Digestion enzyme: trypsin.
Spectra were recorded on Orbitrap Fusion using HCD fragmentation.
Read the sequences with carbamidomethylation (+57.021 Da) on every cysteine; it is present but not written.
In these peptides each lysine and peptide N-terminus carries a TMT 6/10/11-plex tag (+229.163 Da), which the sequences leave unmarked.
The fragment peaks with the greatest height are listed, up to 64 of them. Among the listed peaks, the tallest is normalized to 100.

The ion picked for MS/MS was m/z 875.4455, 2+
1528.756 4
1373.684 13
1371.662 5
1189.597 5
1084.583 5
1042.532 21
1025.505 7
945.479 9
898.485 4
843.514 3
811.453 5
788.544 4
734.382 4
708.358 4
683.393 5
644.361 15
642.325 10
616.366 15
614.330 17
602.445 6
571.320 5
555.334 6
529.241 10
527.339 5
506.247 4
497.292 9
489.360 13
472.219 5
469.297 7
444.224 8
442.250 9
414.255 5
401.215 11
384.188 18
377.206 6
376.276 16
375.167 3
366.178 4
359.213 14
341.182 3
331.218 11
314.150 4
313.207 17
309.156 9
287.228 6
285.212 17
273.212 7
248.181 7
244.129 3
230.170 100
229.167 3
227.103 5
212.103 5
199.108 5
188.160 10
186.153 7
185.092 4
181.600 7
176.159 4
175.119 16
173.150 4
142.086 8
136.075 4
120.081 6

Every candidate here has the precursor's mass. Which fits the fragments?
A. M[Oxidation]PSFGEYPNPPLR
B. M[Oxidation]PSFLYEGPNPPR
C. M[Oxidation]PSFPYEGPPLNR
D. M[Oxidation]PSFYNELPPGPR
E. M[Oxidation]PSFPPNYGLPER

E, namely M[Oxidation]PSFPPNYGLPER.

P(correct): 99%
Peak assignments: whole tag (230.170), y9 (1042.532), y3-NH3 (384.188), y1 (175.119), b4-CH4SO (644.361), y12 (1373.684), y3 (401.215), int. PPNYGL (642.325), int. PPNYG (529.241), int. PPN (309.156), y8 (945.479), b3-CH4SO (497.292), y9-NH3 (1025.505), F immonium (120.081), b1 (377.206), y5 (571.320), y10 (1189.597), int. PPNY (472.219), b4 (708.358), y6 (734.382), Y immonium (136.075), int. PNY (375.167)